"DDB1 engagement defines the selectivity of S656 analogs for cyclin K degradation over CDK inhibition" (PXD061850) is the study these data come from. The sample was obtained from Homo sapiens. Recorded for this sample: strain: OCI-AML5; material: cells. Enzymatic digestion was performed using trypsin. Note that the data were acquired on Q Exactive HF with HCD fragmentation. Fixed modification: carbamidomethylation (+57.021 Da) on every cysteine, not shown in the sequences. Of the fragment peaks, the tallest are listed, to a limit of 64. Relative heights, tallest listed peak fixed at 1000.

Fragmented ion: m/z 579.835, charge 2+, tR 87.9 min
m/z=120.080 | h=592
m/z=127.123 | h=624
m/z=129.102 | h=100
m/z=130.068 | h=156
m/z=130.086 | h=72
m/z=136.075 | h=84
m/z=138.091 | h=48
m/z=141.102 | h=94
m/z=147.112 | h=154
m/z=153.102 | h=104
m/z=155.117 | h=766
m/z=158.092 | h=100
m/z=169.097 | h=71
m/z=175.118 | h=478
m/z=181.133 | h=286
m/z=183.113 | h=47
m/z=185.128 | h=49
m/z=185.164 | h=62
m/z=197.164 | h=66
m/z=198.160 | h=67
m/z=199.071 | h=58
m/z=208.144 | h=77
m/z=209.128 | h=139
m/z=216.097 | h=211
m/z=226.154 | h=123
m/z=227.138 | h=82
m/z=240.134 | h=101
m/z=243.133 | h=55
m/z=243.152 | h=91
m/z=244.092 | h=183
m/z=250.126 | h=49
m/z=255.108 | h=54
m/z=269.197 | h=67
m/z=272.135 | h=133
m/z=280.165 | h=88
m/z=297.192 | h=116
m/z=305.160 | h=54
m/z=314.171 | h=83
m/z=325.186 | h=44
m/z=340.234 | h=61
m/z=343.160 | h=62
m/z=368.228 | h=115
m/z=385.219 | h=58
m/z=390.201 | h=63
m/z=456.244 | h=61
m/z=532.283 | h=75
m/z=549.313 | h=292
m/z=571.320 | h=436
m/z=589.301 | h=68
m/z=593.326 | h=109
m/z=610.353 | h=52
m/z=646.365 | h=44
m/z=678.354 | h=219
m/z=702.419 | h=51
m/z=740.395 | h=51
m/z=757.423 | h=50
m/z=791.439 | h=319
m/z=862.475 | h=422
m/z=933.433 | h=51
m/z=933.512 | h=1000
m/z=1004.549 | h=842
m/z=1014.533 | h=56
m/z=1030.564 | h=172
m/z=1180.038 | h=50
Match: [Delta:H(2)C(2)]-KAAALEFLNR (probable)
Matched intensity: 73%
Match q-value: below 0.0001
Organism: Homo sapiens
Order taken from the database: L8-N9
Peak identities: 175.118 -> y1; 549.313 -> y4; 678.354 -> y5; 791.439 -> y6; 862.475 -> y7; 933.512 -> y8; 1004.549 -> y9; 155.117 -> b1; 226.154 -> b2; 297.192 -> b3; 368.228 -> b4; 610.353 -> b6; 757.423 -> b7; 158.092 -> y1-NH3; 272.135 -> y2-NH3; 385.219 -> y3-NH3; 532.283 -> y4-NH3; 208.144 -> b2-H2O; 209.128 -> b2-NH3; 280.165 -> b3-NH3; 593.326 -> b6-NH3; 740.395 -> b7-NH3; 127.123 -> a1; 198.160 -> a2; 269.197 -> a3; 340.234 -> a4; 571.320 -> p-NH3++; 185.128 -> int(AL); 243.133 -> int(LE); 314.171 -> int(ALE); 390.201 -> int(LEF); 120.080 -> immonium F